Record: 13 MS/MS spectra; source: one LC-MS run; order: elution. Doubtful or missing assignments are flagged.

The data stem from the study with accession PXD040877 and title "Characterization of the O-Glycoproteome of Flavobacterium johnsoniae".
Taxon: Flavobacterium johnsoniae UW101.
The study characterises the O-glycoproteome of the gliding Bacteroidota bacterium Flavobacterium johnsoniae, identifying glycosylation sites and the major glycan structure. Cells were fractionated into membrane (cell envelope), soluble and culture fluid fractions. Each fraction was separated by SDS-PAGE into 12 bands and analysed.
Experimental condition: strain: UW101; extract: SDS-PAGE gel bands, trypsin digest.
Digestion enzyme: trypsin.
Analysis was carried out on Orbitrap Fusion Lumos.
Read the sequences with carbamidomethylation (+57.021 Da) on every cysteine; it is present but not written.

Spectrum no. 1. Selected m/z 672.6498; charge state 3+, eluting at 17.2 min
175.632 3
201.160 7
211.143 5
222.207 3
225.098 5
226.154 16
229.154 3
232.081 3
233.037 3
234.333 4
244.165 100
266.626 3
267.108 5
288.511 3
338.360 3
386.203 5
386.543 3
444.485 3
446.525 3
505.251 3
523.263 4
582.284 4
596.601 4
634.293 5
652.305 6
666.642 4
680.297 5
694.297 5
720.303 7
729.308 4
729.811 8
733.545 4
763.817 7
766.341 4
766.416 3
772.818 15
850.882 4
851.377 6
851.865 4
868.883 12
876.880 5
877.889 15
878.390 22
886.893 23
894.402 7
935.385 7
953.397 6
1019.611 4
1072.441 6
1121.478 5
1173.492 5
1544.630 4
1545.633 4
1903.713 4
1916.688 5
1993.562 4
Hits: no peptide assigned

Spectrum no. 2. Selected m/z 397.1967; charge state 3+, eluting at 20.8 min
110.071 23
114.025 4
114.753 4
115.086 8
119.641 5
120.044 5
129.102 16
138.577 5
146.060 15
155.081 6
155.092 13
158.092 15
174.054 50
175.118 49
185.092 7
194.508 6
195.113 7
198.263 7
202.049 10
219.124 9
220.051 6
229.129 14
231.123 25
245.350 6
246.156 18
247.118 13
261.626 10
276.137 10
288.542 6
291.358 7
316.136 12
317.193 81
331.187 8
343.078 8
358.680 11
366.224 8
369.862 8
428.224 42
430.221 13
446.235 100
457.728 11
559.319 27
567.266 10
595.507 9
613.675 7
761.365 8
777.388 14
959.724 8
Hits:
1) M(ox)KHW(diox)IEAAR: fairly confident
Annotated peaks:
110.071	imm H
158.092	y1-17
175.118	y1
229.129	y2-17
246.156	y2
276.137	b2
316.136	b4^2
317.193	y3
428.224	y4-18
446.235	y4
457.728	y7^2
559.319	y5
567.266	b4-64
777.388	y6

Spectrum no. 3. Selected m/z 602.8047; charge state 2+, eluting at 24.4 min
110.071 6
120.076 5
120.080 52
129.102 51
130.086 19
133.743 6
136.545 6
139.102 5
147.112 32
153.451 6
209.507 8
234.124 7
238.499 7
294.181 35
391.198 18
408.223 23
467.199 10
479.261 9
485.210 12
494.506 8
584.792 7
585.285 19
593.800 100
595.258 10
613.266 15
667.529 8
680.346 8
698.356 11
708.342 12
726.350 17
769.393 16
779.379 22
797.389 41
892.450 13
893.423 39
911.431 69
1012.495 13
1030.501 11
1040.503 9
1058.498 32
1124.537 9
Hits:
1) (ac)-NRGDQLANFK: fairly confident
Annotated peaks:
120.080	imm F
129.102	y1-18
130.086	y1-17
147.112	y1
294.181	y2
391.198	y3-17
408.223	y3
467.199	b4-18
479.261	y4
485.210	b4
593.800	precursor-18^2
595.258	b5-18
613.266	b5
698.356	a6
708.342	b6-18
726.350	b6
769.393	a7
779.379	b7-18
797.389	b7
892.450	y8
893.423	b8-18
911.431	b8
1030.501	a9
1058.498	b9

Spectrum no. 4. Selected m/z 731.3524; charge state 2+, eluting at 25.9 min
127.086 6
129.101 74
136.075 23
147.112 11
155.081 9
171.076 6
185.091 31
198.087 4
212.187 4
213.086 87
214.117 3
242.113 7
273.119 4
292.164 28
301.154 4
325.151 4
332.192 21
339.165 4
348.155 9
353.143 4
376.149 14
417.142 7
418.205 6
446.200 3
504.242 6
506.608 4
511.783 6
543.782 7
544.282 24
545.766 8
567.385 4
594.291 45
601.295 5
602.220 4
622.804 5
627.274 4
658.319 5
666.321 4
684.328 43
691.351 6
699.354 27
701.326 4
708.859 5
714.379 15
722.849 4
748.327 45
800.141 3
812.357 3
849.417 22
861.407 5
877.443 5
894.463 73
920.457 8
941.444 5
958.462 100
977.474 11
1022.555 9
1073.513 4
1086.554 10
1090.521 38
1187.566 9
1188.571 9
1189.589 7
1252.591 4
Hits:
1) (+26)-DAYKPLPM(ox)GDGQK: leaning
Annotated peaks:
129.101	y1-18
136.075	imm Y
147.112	y1
185.091	a2
213.086	b2
292.164	YK internal
332.192	y3
348.155	a3
376.149	b3
417.142	PM(ox)GD internal
504.242	b4
511.783	y10-64^2
543.782	y10^2
601.295	b5
602.220	PM(ox)GDGQ internal
627.274	PLPM(ox)GD internal
684.328	y7-64
699.354	precursor-64^2
714.379	b6
748.327	y7
861.407	y8
894.463	y9-64
941.444	b8-17
958.462	b8
1022.555	y10-64
1086.554	y10

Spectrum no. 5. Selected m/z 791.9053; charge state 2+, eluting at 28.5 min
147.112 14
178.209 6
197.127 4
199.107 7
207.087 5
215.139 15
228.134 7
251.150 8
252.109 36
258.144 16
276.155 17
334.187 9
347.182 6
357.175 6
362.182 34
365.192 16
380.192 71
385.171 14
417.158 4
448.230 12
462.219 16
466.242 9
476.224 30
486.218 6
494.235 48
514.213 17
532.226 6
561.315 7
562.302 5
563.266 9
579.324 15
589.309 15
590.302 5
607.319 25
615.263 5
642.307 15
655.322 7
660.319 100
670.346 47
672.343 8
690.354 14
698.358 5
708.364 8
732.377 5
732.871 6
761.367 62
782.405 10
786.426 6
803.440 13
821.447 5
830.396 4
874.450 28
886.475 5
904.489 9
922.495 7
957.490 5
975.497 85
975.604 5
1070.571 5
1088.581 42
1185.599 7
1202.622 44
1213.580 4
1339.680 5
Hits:
1) EIHNITITPTGEEK picked at isotope +1: confident
Annotated peaks:
147.112	y1
199.107	TP internal
215.139	a2
228.134	NI internal
251.150	IH internal
252.109	HN internal
258.144	y2-18
276.155	y2
357.175	TPTG internal
362.182	b3-18
365.192	IHN internal
380.192	b3
385.171	PTGE internal
417.158	TGEE internal
462.219	y4
466.242	a4
476.224	b4-18
494.235	b4
514.213	PTGEE internal
563.266	y5
579.324	a5
589.309	b11^2
607.319	b5
642.307	y6-18
660.319	y6
670.346	y12^2
690.354	b6-18
708.364	b6
761.367	y7
782.405	precursor-18^2
803.440	b7-18
821.447	b7
874.450	y8
904.489	b8-18
922.495	b8
957.490	y9-18
975.497	y9
1070.571	y10-18
1088.581	y10
1185.599	y11-17
1202.622	y11
1339.680	y12

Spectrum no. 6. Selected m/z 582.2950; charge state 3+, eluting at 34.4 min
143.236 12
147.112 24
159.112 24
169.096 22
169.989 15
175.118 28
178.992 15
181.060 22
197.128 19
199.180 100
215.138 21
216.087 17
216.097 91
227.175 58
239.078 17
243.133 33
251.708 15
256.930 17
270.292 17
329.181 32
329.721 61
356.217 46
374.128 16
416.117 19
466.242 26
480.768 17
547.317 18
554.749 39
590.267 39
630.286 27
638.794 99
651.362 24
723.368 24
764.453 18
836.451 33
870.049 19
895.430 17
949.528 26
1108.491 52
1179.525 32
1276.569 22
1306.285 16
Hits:
1) ILELPAGGYNNHW(kyn)TR: fairly confident
Annotated peaks:
169.096	PA internal
175.118	y1
199.180	a2
215.138	LE-28 internal
227.175	b2
243.133	LE internal
356.217	b3
466.242	y3
554.749	y9^2
590.267	y10^2
630.286	y11-17^2
638.794	y11^2
1108.491	y9
1179.525	y10
1276.569	y11

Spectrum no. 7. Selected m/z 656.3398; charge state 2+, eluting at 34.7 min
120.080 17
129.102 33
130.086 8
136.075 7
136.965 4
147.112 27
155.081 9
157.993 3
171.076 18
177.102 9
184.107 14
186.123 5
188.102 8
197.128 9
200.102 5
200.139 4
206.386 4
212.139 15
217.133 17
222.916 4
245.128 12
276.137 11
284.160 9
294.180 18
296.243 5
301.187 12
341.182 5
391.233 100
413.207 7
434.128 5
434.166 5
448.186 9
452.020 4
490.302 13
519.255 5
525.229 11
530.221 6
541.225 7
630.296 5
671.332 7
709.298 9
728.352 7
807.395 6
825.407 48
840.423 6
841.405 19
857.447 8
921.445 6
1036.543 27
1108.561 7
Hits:
1) M(ox)KGN(deam)NFIVPFK: fairly confident
2) M(ox)KGNN(deam)FIVPFK: doubtful
The doubt is over which residue is modified.
Annotated peaks (first sequence):
120.080	imm F
129.102	y1-18
130.086	y1-17
147.112	y1
212.139	b2-64
276.137	b2
294.180	y2
391.233	y3
434.166	GN(deam)NF internal
448.186	b4
490.302	y4
709.298	b6
857.447	b8-64
921.445	b8
1036.543	y9

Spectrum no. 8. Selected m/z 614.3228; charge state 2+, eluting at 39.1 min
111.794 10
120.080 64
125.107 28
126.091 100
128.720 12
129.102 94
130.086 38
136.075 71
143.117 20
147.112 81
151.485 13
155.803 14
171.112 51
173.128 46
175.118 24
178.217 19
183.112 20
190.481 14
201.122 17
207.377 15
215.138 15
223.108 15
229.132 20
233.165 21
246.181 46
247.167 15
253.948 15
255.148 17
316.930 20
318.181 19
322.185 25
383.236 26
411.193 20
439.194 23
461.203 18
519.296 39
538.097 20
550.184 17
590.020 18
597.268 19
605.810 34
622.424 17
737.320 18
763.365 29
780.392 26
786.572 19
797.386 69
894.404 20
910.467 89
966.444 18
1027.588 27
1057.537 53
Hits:
1) (ac)-KFIYDAMAVK: fairly confident
Annotated peaks:
120.080	imm F
129.102	y1-18
130.086	y1-17
136.075	imm Y
143.117	a1
147.112	y1
171.112	b1
246.181	y2
318.181	b2
519.296	y5
605.810	precursor-17^2
763.365	b6-17
780.392	b6
797.386	y7
894.404	b7-17
910.467	y8
1057.537	y9

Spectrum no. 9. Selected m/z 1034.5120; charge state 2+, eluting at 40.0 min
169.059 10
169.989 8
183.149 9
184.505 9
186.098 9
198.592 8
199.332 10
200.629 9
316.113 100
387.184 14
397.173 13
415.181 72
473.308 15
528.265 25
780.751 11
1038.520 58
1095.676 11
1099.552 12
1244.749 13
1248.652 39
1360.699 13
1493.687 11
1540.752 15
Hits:
1) (ac)-SGEVIYEPIPESHDVLNK: tentative
Annotated peaks:
169.059	b2-18
316.113	b3
387.184	a4
397.173	b4-18
415.181	b4
473.308	y4
528.265	b5
1038.520	y9
1248.652	y11
1540.752	y13

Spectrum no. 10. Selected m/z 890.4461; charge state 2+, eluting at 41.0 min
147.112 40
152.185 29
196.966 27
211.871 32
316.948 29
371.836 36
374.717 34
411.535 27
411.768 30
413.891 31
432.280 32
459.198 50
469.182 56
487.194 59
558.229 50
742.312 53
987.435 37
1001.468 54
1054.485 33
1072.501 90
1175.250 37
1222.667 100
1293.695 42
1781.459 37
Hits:
1) (ac)-SGYHATTIQAFESVVK: doubtful
Annotated peaks:
147.112	y1
432.280	y4
459.198	a4
469.182	b4-18
487.194	b4
558.229	b5
742.312	b7-18
1001.468	b9
1054.485	b10-18
1072.501	b10
1222.667	y11
1293.695	y12

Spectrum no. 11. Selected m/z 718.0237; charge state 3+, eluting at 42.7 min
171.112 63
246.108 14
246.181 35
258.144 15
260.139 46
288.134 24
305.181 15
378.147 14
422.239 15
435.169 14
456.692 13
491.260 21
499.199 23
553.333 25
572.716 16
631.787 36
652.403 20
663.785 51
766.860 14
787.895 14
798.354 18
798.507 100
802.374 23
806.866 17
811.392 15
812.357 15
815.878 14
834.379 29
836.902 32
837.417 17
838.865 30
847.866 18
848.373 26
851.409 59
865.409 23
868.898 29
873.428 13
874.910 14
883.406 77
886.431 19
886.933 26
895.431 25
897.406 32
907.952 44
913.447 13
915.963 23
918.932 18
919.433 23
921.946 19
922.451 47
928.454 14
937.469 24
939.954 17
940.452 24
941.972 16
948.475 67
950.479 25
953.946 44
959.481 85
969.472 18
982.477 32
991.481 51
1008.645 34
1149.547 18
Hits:
1) AVSGTVSDNAGM(ox)PLPGVSVLVK and a calcium ion in place of two protons (+37.947 Da), position not fixed by the fragments: tentative
Annotated peaks:
171.112	b2
246.181	y2
258.144	b3
798.507	y8
959.481	y20-64^2
982.477	y20-18^2
991.481	y20^2
1008.645	y10

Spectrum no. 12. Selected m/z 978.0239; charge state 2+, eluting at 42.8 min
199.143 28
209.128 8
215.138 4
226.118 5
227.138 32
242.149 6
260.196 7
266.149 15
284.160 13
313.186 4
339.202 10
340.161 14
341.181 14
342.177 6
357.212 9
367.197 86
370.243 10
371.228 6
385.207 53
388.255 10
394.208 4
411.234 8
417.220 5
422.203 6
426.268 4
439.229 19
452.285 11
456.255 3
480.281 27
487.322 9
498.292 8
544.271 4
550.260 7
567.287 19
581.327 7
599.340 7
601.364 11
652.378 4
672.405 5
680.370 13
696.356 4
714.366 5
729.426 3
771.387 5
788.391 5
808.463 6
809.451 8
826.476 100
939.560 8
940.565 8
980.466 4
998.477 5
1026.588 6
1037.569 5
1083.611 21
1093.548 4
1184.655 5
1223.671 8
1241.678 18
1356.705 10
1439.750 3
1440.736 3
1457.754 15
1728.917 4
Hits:
1) (+26)-VTGTITDGTGSLPGANVQIK: fairly confident
Annotated peaks:
199.143	a2
209.128	b2-18
215.138	TI internal
226.118	PGA internal
227.138	b2
242.149	QI internal
260.196	y2
266.149	b3-18
284.160	b3
339.202	LPGA internal
340.161	PGAN internal
342.177	NVQ internal
357.212	a4
367.197	b4-18
370.243	y3-18
371.228	y3-17
385.207	b4
388.255	y3
439.229	PGANV internal
480.281	b5-18
487.322	y4
498.292	b5
567.287	PGANVQ internal
581.327	b6-18
599.340	b6
601.364	y5
672.405	y6
696.356	b7-18
714.366	b7
729.426	y7
771.387	b8
809.451	y8-17
826.476	y8
939.560	y9
940.565	y9 isotope
998.477	b11-18
1026.588	y10
1083.611	y11
1184.655	y12
1223.671	y13-18
1241.678	y13
1356.705	y14
1439.750	y15-18
1440.736	y15-17
1457.754	y15
1728.917	y18

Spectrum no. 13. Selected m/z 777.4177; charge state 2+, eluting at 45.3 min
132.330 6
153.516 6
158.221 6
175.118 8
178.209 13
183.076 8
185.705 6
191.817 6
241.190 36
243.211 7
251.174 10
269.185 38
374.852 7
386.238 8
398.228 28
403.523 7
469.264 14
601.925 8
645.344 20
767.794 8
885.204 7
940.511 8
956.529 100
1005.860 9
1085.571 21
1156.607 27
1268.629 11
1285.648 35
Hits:
1) (ac)-ILEAEPTIGYIHR: leaning
Annotated peaks:
175.118	y1
241.190	a2
251.174	b2-18
269.185	b2
398.228	b3
469.264	b4
645.344	y5
956.529	y8
1085.571	y9
1156.607	y10
1268.629	y11-17
1285.648	y11